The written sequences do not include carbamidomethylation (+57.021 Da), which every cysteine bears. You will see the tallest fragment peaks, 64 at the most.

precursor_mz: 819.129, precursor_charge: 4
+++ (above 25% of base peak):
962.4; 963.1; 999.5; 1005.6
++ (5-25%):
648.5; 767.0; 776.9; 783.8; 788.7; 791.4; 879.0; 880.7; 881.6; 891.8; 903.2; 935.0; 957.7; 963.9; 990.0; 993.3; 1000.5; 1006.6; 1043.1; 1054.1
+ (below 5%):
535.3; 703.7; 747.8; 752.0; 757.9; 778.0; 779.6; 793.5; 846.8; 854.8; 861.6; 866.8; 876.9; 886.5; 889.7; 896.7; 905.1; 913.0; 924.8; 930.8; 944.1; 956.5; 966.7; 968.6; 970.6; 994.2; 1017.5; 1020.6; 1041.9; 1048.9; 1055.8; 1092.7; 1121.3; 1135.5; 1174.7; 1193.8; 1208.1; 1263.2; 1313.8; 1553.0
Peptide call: RTEPVALEHERCAAAGSSSSGSAAAALDADCR
Conf.: 70%
Next best: none
Neutral mass: 3272.487 Da
Identified fragments: y9 962.4 | y29 3+ 963.1 | b19 2+ 1005.6 | b20 2+ 1048.9 | b26 2+ 1263.2

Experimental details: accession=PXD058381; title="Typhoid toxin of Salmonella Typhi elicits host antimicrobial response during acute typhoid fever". Sampled organism(s): Homo sapiens. Recorded for this sample: material: blood plasma, immunodepleted of 14 abundant proteins. enzyme=trypsin. Recorded with CID fragmentation (instrument: LTQ Orbitrap Elite). Fragments were measured at unit resolution, so match them within 0.5 m/z.